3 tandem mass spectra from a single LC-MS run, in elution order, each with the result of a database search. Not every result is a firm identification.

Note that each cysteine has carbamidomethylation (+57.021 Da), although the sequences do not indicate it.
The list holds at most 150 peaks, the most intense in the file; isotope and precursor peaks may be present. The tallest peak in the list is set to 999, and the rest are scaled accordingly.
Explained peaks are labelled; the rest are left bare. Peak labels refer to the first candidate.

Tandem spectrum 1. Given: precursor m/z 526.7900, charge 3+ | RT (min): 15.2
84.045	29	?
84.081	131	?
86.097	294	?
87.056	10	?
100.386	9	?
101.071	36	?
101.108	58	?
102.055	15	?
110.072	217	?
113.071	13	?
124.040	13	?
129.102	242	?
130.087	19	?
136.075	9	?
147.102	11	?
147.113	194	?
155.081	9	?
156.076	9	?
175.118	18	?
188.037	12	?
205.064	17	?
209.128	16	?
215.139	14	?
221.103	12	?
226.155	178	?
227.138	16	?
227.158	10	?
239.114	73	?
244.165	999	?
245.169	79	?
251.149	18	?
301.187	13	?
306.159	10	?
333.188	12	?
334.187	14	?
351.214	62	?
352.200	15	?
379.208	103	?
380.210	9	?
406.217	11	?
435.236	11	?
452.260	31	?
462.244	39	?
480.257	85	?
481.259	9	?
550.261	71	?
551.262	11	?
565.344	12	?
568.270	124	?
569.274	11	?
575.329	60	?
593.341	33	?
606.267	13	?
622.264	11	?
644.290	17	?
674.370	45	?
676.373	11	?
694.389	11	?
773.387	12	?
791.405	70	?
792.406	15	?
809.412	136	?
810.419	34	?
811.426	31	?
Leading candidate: unassigned
Seems to contain ions of: GAIHTLTDPK, 2+, precursor 526.79. Ions: 147.11 y1, 244.17 y2, 379.21 b4, 480.26 b5, 593.34 b6, 674.37 y6, 694.39 b7, 809.41 b8, 811.43 y7

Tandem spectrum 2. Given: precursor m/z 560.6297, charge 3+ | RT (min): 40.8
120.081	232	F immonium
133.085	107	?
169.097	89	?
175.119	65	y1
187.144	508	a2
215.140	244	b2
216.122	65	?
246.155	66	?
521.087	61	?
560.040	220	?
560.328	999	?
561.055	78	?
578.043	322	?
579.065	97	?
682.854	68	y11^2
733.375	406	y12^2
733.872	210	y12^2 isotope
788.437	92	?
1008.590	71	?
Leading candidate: TITYFPDRPDVLSR, possible

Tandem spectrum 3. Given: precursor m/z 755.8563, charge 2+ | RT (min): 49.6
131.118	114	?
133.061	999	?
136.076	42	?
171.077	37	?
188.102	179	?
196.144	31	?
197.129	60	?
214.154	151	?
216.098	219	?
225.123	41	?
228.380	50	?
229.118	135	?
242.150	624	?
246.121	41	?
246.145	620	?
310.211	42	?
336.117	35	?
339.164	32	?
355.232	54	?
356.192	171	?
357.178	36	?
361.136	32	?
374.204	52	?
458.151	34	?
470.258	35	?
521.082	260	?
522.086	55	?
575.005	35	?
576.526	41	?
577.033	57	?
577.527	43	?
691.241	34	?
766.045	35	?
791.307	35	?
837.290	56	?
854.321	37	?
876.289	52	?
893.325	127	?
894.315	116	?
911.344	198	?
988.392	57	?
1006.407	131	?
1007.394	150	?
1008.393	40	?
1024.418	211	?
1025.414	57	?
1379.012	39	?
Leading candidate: not identified

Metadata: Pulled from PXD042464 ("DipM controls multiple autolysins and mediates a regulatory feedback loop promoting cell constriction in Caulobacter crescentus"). Taxon: Caulobacter vibrioides. Experimental condition: strain: NA1000 derivative; material: cells; extract: anti-FLAG co-immunoprecipitation after formaldehyde crosslinking. Proteins were subjected to digestion with trypsin. The mass spectrometer used was Q Exactive Plus, with HCD as the fragmentation method.